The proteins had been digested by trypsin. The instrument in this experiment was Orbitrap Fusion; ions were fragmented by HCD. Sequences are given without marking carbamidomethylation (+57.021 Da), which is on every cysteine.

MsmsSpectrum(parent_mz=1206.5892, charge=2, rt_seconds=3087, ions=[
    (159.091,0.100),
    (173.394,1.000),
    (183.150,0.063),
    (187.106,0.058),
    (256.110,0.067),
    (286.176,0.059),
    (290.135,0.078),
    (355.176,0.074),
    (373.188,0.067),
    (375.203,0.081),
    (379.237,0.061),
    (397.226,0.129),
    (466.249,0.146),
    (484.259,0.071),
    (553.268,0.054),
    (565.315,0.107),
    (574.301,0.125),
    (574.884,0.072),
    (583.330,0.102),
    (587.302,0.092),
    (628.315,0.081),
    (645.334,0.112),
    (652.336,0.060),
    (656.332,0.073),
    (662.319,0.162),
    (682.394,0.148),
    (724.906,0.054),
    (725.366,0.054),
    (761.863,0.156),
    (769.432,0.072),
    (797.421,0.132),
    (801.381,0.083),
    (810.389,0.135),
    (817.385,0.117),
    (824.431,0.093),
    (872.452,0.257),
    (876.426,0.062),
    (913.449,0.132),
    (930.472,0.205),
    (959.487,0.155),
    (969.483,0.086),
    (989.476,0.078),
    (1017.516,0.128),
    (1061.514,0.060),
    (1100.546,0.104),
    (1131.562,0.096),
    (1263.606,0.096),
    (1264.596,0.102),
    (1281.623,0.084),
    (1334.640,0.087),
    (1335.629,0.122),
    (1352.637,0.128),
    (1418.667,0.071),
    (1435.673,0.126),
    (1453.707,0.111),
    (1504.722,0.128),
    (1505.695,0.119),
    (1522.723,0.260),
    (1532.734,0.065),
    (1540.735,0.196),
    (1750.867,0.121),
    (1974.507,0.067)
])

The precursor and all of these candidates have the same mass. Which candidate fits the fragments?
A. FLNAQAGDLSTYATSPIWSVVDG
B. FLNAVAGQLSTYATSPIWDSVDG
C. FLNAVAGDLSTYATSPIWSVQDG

A. The matched b and y ions number 16 for A, 2 for B and 1 for C.

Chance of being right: 0.99
Identified fragments:
159.091 W immonium
286.176 internal-SVV
290.135 y3+
355.176 internal-WSV-H2O
373.188 internal-WSV
375.203 b3+
397.226 internal-PIW
484.259 internal-SPIW
574.301 b5+
583.330 internal-PIWSV
628.315 b6-NH3+
645.334 b6+
662.319 y6+
682.394 internal-PIWSVV
817.385 b8+
872.452 y8+
913.449 b9-NH3+
930.472 b9+
959.487 y9+
1017.516 b10+
1100.546 b11-H2O+
1131.562 y11+
1263.606 b12-H2O+
1264.596 b12-NH3+
1281.623 b12+
1334.640 b13-H2O+
1335.629 b13-NH3+
1352.637 b13+
1435.673 b14-H2O+
1453.707 b14+
1522.723 b15-H2O+
1540.735 b15+
1750.867 b17+